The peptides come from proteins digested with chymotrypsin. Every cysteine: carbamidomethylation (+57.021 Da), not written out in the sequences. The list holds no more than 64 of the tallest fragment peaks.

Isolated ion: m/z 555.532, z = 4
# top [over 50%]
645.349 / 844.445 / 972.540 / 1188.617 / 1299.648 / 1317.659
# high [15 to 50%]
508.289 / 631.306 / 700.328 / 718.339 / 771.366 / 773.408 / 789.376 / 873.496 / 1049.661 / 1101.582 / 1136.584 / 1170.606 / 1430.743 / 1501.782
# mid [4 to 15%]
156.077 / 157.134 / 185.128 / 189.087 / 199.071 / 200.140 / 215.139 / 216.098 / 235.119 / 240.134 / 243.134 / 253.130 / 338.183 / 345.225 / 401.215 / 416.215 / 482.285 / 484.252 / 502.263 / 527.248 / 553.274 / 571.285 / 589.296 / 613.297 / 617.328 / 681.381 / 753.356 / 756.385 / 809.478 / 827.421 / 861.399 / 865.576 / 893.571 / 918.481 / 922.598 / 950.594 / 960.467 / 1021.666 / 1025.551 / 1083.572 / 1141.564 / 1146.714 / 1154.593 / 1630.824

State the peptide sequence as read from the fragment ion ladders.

At charge 4+, a precursor m/z of 555.532 gives a neutral mass of 2218.099 Da.

Stepping through the y ions from the C-terminus, beginning from water plus a proton (19.018):
y2 338.183: +319.165 = a gap (could be R + Y, in either order)
y4 508.289: +170.106 = a gap (could be A + V, or G + L/I, in either order)
y5 645.349: +137.060 = H
y6 773.408: +128.059 = Q
y7 844.445: +71.037 = A
y8 972.540: +128.095 = K
y9 1101.582: +129.042 = E
y10 1188.617: +87.035 = S
y11 1317.659: +129.042 = E
y12 1430.743: +113.084 = L/I
y13 1501.782: +71.039 = A
y14 1630.824: +129.042 = E
Interval from the last y ion to the full peptide (MH+): 588.28 = residues not identified by this step

Starting from a proton (1.007), the b series reads from the N-terminus:
b(n) 401.215: +400.208 = residues not identified by this step
b(n) 502.263: +101.048 = T
b(n) 589.296: +87.033 = S
b(n) 718.339: +129.043 = E
b(n) 789.376: +71.037 = A

Together the steps give [gap 400.208]TSEALESEKAQH[gap 170.106][gap 319.165], with each open stretch written as its mass. Read L as L or I.

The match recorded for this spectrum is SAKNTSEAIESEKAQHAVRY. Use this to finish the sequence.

SAKN weighs 400.207, for the gap of 400.208.
AV weighs 170.106, for the gap of 170.106.
RY weighs 319.164, for the gap of 319.165.
Calculated mass 2218.098 Da; observed 2218.099 Da.

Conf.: near certain, 99%
What each peak is:
157.134	internal AI-CO
185.128	internal AI
189.087	internal TS
200.140	internal AK
215.139	internal IE-CO
216.098	internal NT
243.134	internal IE
338.183	y(2)
401.215	b(4)
416.215	internal SEKA
484.252	b(5)-H2O
502.263	b(5)
508.289	y(4)
571.285	b(16)^3
589.296	b(6)
645.349	y(5)
700.328	b(7)-H2O
718.339	b(7)
756.385	y(6)-NH3
771.366	b(8)-H2O
773.408	y(6)
789.376	b(8)
827.421	y(7)-NH3
844.445	y(7)
972.540	y(8)
1083.572	y(9)-H2O
1101.582	y(9)
1170.606	y(10)-H2O
1188.617	y(10)
1299.648	y(11)-H2O
1317.659	y(11)
1430.743	y(12)
1501.782	y(13)
1630.824	y(14)